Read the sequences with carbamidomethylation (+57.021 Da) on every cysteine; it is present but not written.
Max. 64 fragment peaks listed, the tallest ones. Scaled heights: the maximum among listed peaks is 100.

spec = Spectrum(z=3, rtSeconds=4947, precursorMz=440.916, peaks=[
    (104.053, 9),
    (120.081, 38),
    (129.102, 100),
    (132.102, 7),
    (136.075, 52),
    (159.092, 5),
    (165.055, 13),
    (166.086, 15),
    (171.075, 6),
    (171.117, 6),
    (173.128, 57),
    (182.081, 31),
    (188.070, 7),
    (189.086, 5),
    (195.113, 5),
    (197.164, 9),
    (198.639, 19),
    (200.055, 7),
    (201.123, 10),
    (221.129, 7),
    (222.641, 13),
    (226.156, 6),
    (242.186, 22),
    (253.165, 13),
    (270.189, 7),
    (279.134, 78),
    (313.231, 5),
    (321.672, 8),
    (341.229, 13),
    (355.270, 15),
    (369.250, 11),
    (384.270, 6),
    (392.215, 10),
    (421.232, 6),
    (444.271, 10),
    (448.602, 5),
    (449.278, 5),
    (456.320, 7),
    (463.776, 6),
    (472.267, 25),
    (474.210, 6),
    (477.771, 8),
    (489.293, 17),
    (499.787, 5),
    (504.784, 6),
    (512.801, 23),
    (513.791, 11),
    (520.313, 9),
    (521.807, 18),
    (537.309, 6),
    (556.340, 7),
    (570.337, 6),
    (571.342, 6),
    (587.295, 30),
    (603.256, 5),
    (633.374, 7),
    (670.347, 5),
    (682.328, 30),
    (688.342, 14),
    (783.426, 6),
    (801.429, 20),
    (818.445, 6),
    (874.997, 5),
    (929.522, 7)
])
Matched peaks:
182.081	y1 +Y
279.134	y2 +P
392.215	y3 +I
520.313	y4 +K
270.189	b2 +IR
341.229	b3 +A
171.117	b3^2+
472.267	b4 +M
587.295	b5 +D
688.342	b6 +T
801.429	b7 +L
929.522	b8 +K
521.807	b9^2+ +I
570.337	b10^2+ +P
253.165	b2-NH3
512.801	b9-H2O^2+
313.231	a3
444.271	a4
242.186	internal-LK
355.270	internal-LKI
456.320	internal-TLKI
474.210	internal-RAMD
104.053	Imm-M
136.075	Imm-Y
Match: IRAMDTLKIPY, very strong
Molecular formula: C60H101N15O16S | Explained intensity: 46% | Bonds covered: 9 of 10 | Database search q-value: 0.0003 | Protein: Guanine nucleotide-binding protein G(q) subunit alpha (GNAQ, P50148) | Specificity: one end was not made by the enzyme

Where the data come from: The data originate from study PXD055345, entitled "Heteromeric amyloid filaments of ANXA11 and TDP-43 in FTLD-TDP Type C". Taxon: Homo sapiens. Experimental condition: material: prefrontal cortex, sarkosyl-insoluble filament extract; clinical group: FTLD-TDP type C; extract: sarkosyl-insoluble, chymotrypsin digest; fraction: 1. Digestion protease: chymotrypsin. Spectra from Q Exactive Plus, fragmentation method HCD.